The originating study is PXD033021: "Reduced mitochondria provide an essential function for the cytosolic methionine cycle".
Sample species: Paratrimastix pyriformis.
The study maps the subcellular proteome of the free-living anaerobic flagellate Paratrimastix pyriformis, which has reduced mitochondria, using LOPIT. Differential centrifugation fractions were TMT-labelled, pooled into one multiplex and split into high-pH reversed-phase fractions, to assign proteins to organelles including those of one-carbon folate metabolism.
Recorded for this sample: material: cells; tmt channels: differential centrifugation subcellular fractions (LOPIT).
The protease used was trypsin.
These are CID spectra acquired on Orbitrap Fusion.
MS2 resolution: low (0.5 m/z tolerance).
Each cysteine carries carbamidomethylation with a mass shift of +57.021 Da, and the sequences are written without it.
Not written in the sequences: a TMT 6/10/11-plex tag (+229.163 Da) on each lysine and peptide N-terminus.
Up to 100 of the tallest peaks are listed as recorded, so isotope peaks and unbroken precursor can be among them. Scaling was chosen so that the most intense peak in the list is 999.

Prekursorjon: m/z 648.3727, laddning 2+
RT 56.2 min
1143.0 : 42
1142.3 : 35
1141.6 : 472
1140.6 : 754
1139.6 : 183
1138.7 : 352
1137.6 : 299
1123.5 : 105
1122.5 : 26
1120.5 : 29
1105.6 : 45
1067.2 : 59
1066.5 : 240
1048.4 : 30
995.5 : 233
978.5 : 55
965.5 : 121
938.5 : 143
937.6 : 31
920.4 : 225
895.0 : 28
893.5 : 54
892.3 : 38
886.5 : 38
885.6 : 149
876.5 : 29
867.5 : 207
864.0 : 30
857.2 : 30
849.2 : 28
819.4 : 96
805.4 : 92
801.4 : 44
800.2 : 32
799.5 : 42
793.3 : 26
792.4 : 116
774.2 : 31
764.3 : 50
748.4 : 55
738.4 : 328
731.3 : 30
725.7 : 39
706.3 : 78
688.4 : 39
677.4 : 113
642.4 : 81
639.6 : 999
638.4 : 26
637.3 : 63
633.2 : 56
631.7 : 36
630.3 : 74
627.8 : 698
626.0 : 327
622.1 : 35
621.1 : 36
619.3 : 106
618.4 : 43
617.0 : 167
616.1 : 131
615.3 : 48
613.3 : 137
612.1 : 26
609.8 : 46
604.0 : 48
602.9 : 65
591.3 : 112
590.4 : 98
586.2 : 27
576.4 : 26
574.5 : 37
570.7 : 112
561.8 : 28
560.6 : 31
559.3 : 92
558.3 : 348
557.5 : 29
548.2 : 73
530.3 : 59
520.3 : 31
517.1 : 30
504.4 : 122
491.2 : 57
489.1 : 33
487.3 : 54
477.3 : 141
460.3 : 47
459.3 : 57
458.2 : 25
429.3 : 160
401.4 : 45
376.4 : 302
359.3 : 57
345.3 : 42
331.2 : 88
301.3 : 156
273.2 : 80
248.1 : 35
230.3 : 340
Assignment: TCGASLTK (0.99)
Modified residues: only the fixed ones
Molecular formula: C49[13C]8H100N12[15N]2O17S
Precursor mass error: -0.9 ppm
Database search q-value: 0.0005
Species: Paratrimastix pyriformis
Order not fixed by the main ion series: none
Annotated peaks: 331.2: b1, 359.3: y1-NH3, 376.4: y1, 459.3: y2-H2O, 477.3: y2, 491.2: b2, 520.3: a3, 530.3: b3-H2O, 548.2: b3, 590.4: y3, 619.3: b4, 639.6: p-H2O²⁺, 677.4: y4, 688.4: b5-H2O, 706.3: b5, 801.4: b6-H2O, 805.4: y6, 819.4: b6, 920.4: b7, 965.5: y7